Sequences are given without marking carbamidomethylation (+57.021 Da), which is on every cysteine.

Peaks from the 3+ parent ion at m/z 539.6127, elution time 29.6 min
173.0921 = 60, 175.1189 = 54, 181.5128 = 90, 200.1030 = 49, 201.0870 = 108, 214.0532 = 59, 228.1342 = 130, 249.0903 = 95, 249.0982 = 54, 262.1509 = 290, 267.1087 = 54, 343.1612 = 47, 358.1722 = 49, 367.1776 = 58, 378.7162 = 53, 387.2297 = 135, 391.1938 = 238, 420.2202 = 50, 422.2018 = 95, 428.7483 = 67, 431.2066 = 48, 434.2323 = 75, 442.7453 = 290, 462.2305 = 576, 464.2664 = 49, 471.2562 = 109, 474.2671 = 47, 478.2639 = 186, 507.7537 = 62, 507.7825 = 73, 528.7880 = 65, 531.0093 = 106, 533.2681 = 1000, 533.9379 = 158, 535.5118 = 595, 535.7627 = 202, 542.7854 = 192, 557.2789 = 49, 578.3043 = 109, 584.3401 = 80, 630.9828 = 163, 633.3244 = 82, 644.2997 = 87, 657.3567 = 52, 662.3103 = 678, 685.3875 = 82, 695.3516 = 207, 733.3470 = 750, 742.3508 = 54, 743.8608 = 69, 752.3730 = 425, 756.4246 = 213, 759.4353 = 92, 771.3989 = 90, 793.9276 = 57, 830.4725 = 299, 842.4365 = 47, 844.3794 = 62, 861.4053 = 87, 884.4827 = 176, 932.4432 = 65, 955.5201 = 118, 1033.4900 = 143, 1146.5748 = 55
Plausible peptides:
1. INDKITAQAEAAESR, probability 99%
Mods: none | Formula: C66H113N21O26 | Error: -0.2 ppm | Organism: Chlamydomonas reinhardtii | Neutral mass: 1615.816 Da
Fragment assignments: 175.1189 (y1+) | 262.1509 (y2+) | 391.1938 (y3+) | 462.2305 (y4+) | 533.2681 (y5+) | 662.3103 (y6+) | 733.3470 (y7+) | 367.1776 (y7++) | 861.4053 (y8+) | 431.2066 (y8++) | 932.4432 (y9+) | 1033.4900 (y10+) | 1146.5748 (y11+) | 695.3516 (y13++) | 752.3730 (y14++) | 228.1342 (b2+) | 343.1612 (b3+) | 471.2562 (b4+) | 584.3401 (b5+) | 685.3875 (b6+) | 756.4246 (b7+) | 378.7162 (b7++) | 884.4827 (b8+) | 442.7453 (b8++) | 955.5201 (b9+) | 478.2639 (b9++) | 542.7854 (b10++) | 578.3043 (b11++) | 644.2997 (y6-H2O+) | 358.1722 (y7-H2O++) | 844.3794 (y8-NH3+) | 422.2018 (y8-H2O++) | 743.8608 (y14-NH3++) | 434.2323 (b8-NH3++) | 533.9379 (precursor-NH3+++) | 173.0921 (internal-TA) | 200.1030 (internal-AQ) | 201.0870 (internal-AE)

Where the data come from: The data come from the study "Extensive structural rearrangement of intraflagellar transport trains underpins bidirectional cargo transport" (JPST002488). The specimen is from Chlamydomonas reinhardtii. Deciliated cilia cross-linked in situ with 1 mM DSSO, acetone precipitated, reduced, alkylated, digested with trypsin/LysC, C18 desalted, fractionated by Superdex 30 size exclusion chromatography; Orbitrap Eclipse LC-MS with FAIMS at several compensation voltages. Conditions of this sample: strain: CC-4422 (dhc1b-3, mt+); genotype: dhc1b-3 temperature-sensitive dynein-2 heavy chain mutant; material: cilia; treatment: 34 °C for 10 hours, in situ DSSO cross-linking; medium: Tris-acetate-phosphate (TAP); extract: DSSO cross-linked peptides, size exclusion chromatography fraction; fraction: SEC B12. Proteins were digested with trypsin. Acquisition was done on Orbitrap Eclipse.